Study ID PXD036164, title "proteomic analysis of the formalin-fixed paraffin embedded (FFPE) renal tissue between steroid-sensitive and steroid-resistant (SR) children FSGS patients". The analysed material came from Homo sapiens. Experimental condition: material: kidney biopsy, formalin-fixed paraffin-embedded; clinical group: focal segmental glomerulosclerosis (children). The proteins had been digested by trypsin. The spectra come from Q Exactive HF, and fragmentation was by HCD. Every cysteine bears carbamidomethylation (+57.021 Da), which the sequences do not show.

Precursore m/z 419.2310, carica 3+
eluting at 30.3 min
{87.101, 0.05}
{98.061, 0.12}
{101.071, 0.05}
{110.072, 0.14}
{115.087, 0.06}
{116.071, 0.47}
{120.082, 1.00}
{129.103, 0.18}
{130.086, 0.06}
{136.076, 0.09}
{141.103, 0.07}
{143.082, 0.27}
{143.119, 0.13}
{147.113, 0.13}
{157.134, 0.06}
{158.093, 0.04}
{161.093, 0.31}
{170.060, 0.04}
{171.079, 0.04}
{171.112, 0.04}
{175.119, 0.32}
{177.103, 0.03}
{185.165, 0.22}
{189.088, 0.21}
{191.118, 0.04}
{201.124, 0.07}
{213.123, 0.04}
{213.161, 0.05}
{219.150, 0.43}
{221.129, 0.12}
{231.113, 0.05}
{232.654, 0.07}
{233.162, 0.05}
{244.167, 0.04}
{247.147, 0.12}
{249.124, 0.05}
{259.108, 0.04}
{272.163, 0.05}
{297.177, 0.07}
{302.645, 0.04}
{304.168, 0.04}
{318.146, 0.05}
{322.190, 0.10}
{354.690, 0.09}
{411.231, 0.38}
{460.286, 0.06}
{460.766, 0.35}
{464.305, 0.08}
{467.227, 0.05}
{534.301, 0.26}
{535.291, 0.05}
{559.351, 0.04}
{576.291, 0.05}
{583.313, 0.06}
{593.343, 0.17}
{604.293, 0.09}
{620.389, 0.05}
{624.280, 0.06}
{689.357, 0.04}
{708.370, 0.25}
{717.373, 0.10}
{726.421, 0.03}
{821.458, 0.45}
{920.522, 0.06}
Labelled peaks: 175.119 y1; 464.305 y3; 232.654 y3 2+; 593.343 y4; 297.177 y4 2+; 708.370 y5; 354.690 y5 2+; 821.458 y6; 411.231 y6 2+; 920.522 y7; 460.766 y7 2+; 534.301 y8 2+; 189.088 b2; 158.093 y1-NH3; 171.079 b2-H2O; 318.146 b3-H2O; 161.093 a2; 185.165 int VL-CO; 213.161 int VL; 219.150 int FV-CO; 221.129 int TF-CO; 231.113 int TF-H2O; 247.147 int FV; 249.124 int TF; 120.082 F immonium
Interpretation: STFVLDEFK(+14.02)R (85%)
Modified residues: methylation on K9
Molecular formula: C58H90N14O17
Calculated mass: 1254.6608 Da
Explained intensity: 62%
Cleavages seen: 7 of 9
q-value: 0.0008
Protein match: Elongation factor 1-gamma (EEF1G, P26641)
Observed mass: 1254.671 Da
Stretches of unproven order: S1-T2, F8-K9